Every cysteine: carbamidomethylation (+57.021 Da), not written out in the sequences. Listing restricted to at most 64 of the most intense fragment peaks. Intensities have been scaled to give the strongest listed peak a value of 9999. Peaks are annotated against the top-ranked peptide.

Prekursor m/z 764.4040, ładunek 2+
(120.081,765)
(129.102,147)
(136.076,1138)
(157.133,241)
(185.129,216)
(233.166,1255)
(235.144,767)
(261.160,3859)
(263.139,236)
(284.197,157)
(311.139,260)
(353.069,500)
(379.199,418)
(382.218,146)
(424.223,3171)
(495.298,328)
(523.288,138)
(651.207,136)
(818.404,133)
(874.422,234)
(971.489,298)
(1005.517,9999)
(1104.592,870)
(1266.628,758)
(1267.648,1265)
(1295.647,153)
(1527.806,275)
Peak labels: y8+ 1005.517, y9+ 1104.592, y10+ 1267.648, b2+ 261.160, b3+ 424.223, b4+ 523.288, a2+ 233.166, a4+ 495.298, prec+ 1527.806, int YV-CO 235.144, int YV 263.139, int FY 311.139, int PQR 382.218, immonium F 120.081, immonium Y 136.076
Match: LFYVPQRPYMTL - 85%
Modifications: none
Intensity explained: 88%
Bonds covered: 3 of 11
Neutral mass: 1526.793 Da
Cleavage: one end was not made by the enzyme

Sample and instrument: The sample derives from Homo sapiens. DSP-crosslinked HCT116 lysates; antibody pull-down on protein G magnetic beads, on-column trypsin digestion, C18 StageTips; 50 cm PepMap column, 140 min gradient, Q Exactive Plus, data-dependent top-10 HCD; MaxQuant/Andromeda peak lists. Recorded for this sample: strain: HCT116; material: cells; treatment: DSP crosslinking; extract: immunoprecipitation, on-bead tryptic digest. Peptides were generated by digestion with trypsin. Instrument used: Q Exactive Plus. The software merged each recognised isotope cluster into one peak at charge 1.